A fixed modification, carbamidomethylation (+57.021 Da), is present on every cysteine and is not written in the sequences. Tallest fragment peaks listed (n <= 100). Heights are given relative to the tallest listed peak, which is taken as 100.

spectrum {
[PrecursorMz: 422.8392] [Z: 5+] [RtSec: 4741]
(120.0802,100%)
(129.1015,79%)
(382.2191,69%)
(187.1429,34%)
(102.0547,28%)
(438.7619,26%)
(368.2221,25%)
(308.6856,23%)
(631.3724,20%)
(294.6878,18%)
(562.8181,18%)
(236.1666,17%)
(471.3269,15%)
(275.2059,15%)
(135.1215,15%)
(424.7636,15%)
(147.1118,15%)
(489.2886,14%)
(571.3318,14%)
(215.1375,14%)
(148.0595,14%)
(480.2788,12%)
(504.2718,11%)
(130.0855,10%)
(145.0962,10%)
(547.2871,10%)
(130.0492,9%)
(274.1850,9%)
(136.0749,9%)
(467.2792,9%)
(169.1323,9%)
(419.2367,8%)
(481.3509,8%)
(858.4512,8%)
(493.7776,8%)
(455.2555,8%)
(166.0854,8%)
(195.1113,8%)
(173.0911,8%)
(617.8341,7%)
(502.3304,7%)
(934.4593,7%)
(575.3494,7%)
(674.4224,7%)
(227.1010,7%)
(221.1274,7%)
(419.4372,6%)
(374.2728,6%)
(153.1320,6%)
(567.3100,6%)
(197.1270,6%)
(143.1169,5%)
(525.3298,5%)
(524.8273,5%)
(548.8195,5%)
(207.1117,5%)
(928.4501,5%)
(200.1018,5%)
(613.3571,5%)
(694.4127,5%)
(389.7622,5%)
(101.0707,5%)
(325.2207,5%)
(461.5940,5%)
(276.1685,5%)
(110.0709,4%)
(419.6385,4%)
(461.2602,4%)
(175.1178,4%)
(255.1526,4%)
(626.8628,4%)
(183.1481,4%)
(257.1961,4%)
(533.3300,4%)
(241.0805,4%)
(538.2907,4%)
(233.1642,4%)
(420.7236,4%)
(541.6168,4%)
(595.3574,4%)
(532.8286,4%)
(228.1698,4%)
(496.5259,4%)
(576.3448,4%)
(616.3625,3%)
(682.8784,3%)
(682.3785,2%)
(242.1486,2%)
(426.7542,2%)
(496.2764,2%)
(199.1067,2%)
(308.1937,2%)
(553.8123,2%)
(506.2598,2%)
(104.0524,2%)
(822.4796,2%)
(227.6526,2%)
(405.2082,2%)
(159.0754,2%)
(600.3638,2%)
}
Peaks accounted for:
147.1118 → y1
275.2059 → y2
374.2728 → y3
471.3269 → y4
236.1666 → y4++
600.3638 → y5
858.4512 → y7
493.7776 → y8++
567.3100 → y9++
617.8341 → y10++
616.3625 → b5
308.6856 → b5++
382.2191 → b6++
438.7619 → b7++
489.2886 → b8++
562.8181 → b9++
626.8628 → b10++
461.2602 → b11+++
504.2718 → b12+++
547.2871 → b13+++
129.1015 → y1-H2O
130.0855 → y1-NH3
257.1961 → y2-H2O
227.6526 → y4-NH3++
420.7236 → y7-H2O++
480.2788 → b8-H2O++
553.8123 → b9-H2O++
682.3785 → b11-H2O++
682.8784 → b11-NH3++
419.2367 → prec-H2O^5
419.4372 → prec-NH3^5
169.1323 → int PV-CO
187.1429 → int IT-CO
197.1270 → int PV
199.1067 → int EP-CO
215.1375 → int IT
227.1010 → int EP
228.1698 → int VK
276.1685 → int FK
325.2207 → int PVK
405.2082 → int FKE
506.2598 → int TFKE
102.0547 → E immonium
120.0802 → F immonium
419.6385 → prec-NH3^5 isotope
461.5940 → b11+++ isotope
Best hit: RRGFVFITFKEEEPVKK - 99%
Elemental formula: C99H156N26O25; Calculated mass: 2109.1735 Da; Share of listed intensity explained: 63%; Bonds covered: 12 of 16; Species: Homo sapiens

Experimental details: Species of origin: Homo sapiens. The protease used was trypsin. Note that fragmentation was by HCD.